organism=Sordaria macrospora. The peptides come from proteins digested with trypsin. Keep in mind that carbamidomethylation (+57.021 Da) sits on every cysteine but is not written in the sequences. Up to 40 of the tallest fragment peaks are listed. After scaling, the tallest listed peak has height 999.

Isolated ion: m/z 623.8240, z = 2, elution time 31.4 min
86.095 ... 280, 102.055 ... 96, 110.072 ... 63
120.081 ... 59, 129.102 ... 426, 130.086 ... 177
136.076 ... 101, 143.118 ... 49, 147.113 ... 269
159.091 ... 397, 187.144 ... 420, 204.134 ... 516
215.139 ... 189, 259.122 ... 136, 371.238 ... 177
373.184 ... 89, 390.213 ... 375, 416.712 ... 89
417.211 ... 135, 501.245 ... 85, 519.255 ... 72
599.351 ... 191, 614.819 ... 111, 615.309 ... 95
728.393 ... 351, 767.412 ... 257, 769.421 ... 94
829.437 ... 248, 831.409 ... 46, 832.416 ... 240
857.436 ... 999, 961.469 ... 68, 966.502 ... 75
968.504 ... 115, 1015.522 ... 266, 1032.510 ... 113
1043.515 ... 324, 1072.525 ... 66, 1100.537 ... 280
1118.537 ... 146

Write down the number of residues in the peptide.
10 residues.

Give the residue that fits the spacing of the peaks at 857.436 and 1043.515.
Gap 186.079: tryptophan (W), residue mass 186.079.

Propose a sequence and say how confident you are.
* RSEILEEWGK [0.99]

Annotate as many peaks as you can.
86.095 = imm. L/I, 102.055 = imm. E, 129.102 = y1-H2O, 130.086 = y1-NH3, 147.113 = y1, 159.091 = imm. W, 204.134 = y2, 373.184 = b3, 390.213 = y3, 501.245 = y4-H2O, 519.255 = y4, 599.351 = b5, 614.819 = parent-H2O++, 615.309 = parent-NH3++, 728.393 = b6, 829.437 = a7, 857.436 = b7, 1015.522 = a8, 1043.515 = b8, 1072.525 = y9-H2O, 1100.537 = b9

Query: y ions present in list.
y1, y2, y3 and y4.

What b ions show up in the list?
b3, b5, b6, b7, b8 and b9.

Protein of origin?
FAD-binding domain-containing protein (SMACR_07304, A0A8S8ZJW4), residues 132 to 141.